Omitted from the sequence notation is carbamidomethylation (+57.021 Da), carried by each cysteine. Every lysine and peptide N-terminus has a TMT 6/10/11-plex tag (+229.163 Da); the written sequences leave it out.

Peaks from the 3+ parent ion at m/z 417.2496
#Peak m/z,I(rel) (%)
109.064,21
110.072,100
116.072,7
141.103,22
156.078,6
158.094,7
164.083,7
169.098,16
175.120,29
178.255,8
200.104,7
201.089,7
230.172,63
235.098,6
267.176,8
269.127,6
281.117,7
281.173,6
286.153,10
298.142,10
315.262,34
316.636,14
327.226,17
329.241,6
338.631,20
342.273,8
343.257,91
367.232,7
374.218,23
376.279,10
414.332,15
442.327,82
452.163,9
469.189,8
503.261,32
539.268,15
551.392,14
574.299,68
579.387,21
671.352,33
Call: IVHPAEAQR
Assignment confidence: 99%
Modified residues: only the fixed ones
Calculated mass: 1248.7142 Da
Mass error: +10.2 ppm
Backbone bonds with an ion: 7 of 8
Species: Desulfitobacterium hafniense
Observed mass: 1248.727 Da
Peptide ends: one end was not made by the enzyme
Matched peaks: 175.120 [y1], 374.218 [y3], 503.261 [y4], 574.299 [y5], 671.352 [y6], 343.257 [b1], 442.327 [b2], 579.387 [b3], 158.094 [y1-NH3], 286.153 [y2-NH3], 315.262 [a1], 414.332 [a2], 551.392 [a3], 141.103 [int PA-CO], 169.098 [int PA], 200.104 [int AQ], 201.089 [int AE], 298.142 [int PAE], 110.072 [Imm-H], 230.172 [cleaved tag]

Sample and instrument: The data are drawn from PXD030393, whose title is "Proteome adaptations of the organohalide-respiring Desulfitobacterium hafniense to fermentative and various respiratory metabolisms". Biological source: Desulfitobacterium hafniense DCB-2. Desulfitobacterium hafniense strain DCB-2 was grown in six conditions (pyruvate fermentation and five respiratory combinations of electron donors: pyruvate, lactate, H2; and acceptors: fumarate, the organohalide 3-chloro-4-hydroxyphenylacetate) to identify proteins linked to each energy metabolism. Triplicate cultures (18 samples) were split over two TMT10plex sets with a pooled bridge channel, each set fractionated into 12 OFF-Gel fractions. Sample details: strain: DCB-2; material: cells; extract: OFF-Gel peptide fraction; fraction: 09. Enzymatic digestion was performed using trypsin. The spectra come from Orbitrap Fusion Lumos, and fragmentation was by HCD.